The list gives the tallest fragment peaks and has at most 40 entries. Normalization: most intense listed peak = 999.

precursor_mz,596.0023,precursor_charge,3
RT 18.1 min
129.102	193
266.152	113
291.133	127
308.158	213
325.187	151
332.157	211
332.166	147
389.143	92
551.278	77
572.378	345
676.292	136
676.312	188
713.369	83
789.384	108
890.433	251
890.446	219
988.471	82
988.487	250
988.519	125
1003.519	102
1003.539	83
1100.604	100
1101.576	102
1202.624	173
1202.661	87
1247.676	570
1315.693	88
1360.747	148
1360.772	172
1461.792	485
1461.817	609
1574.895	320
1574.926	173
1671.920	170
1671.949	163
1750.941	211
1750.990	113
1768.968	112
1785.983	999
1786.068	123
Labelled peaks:
mz,ion
572.38,y5
1100.60,y9
1247.68,y10 +F
1360.75,y11 +I
1461.82,y12 +T
1574.90,y13 +I
1671.95,y14 +P
325.19,b3 +NPI
129.10,y1-18
308.16,b3-17
1785.98,p
Match: NPITIFQERDPSKIK
Chance of being right: 0.99
Mods: none; Chemical formula: C80H132N22O24; Precursor error: +3.7 ppm; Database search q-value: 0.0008; Protein's organism: Homo sapiens; Observed mass: 1784.985 Da

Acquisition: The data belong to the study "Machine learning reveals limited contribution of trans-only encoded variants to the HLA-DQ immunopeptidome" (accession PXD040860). Derived from Homo sapiens. Recorded for this sample: run type: fraction series; strain: IHW09100; material: HLA-homozygous B lymphoblastoid cells; medium: RPMI with 15% fetal bovine serum and sodium pyruvate; extract: HLA-DQ-bound peptides (SPVL3 antibody affinity eluate); fraction: RP-HPLC fraction 21. Which protease was used? None; the peptides were measured undigested. Data acquired on TripleTOF 5600.